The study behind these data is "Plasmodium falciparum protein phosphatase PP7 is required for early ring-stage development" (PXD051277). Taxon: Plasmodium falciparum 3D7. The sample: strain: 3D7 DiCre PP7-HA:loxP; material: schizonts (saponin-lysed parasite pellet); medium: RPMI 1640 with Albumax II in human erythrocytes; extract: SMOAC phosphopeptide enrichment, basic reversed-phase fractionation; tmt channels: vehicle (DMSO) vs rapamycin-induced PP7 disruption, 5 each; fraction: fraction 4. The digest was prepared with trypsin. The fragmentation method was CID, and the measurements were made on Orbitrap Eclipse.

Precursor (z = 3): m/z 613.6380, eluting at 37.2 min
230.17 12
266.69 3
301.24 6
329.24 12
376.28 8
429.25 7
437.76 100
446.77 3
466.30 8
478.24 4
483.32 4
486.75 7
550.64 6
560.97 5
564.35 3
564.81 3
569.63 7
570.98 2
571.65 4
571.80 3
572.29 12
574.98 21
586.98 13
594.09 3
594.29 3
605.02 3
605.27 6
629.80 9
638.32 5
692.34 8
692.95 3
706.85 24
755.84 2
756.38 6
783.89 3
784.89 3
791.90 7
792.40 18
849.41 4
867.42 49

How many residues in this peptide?
Its length is 11 residues.

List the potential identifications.
(tmt)-VHDNGDC(cam)LS(ph)RK(tmt) [0.99]

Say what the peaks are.
376.28 y1
266.69 y2++
486.75 y5++
629.80 y8++
755.84 y10++
329.24 b1
466.30 b2
867.42 b6
437.76 y5-H3PO4++
478.24 y5-NH3++
638.32 y9-H3PO4++
706.85 y10-H3PO4++
849.41 b6-H2O
301.24 a1
230.17 cleaved tag

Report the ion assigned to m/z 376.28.
The identity of the m/z 376.28 peak is y1: the last residue (K), charge 1+.

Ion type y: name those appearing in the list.
y1, y2, y5, y8 and y10.